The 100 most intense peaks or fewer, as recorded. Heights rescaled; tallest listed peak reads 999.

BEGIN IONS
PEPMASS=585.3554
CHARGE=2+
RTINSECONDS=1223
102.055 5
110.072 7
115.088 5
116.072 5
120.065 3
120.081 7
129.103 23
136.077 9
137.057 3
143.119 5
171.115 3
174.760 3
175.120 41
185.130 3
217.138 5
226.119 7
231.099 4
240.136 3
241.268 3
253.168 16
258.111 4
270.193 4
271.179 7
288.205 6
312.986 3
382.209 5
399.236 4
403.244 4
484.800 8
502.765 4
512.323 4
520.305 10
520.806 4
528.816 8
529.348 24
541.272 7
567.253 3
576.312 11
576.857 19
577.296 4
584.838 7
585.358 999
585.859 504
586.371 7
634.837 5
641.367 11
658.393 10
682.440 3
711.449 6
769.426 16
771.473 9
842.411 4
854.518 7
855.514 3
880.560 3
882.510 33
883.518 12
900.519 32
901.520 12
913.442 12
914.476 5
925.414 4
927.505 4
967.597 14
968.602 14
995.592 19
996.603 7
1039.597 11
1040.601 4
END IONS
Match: IRELEGALIR
Chance of being right: 99%
Monoisotopic mass: 1168.6928 Da | Explained intensity: 89% | Bonds covered: 8 of 9 | Precursor neutral mass: 1168.696 Da | Cleavage: one end was not made by the enzyme | Residues whose order the peaks leave open: G6-A7
Fragment ions:
precursor^2+	585.358
precursor^2+ M+1	585.859
y1	175.120
b8	882.510
y8	900.519
y5	529.348
b9	995.592
b7	769.426
b2-17	253.168
a9 M+1	968.602
a9	967.597
b8 M+1	883.518
y8 M+1	901.520
y9-17	1039.597
b5	641.367
y9-17^2+	520.305
y6	658.393
y7	771.473
y9^2+	528.816
b9 M+1	996.603
y2-17	271.179
a8	854.518
y2	288.205
b3-17	382.209
imm. E	102.055
b4	512.323
b2	270.193
b3	399.236
y9-17^2+ M+1	520.806
int(EGA)	258.111
y9-17 M+1	1040.601
int(AL)	185.130
a8 M+1	855.514

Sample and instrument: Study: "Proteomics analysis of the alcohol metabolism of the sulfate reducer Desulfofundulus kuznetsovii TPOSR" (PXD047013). The sample analysed here came from Desulfofundulus sp. TPOSR. Recorded for this sample: strain: TPOSR (DSM 110707); genome: GCF_011393055.1; material: cells; time: mid-exponential phase. The peptides come from proteins digested with trypsin. Mass spectrometer Orbitrap Exploris 480, fragmentation HCD.